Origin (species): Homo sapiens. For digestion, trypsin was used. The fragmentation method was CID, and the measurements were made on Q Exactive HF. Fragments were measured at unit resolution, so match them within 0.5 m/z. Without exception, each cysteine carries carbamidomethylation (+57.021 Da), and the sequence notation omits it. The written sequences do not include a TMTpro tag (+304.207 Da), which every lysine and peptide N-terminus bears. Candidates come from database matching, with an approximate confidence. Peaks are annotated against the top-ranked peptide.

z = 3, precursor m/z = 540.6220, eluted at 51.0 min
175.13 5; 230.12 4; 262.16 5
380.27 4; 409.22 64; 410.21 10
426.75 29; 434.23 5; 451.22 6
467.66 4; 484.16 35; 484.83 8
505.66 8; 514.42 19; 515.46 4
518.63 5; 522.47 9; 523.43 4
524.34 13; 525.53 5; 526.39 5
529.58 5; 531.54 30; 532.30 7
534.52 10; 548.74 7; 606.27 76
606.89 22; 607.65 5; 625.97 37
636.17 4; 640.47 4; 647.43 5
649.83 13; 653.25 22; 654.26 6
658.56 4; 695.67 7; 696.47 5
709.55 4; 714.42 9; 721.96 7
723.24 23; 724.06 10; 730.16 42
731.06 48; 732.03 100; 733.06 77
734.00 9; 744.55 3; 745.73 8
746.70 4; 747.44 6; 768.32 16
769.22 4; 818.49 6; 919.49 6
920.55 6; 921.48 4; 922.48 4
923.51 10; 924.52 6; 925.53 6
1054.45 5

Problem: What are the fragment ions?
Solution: 175.13 (y1); 409.22 (y3); 524.34 (y4); 653.25 (y5); 768.32 (y6); 426.75 (b2++); 484.16 (b3++); 548.74 (b4++); 606.27 (b5++); 649.83 (b6++); 723.24 (b7++); 714.42 (b7-H2O++); 709.55 (a1); 410.21 (y3 isotope); 525.53 (y4 isotope); 654.26 (y5 isotope); 769.22 (y6 isotope)

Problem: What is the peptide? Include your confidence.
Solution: KDDEDSFR
Probability: 99%

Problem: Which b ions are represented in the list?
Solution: b2, b3, b4, b5, b6 and b7.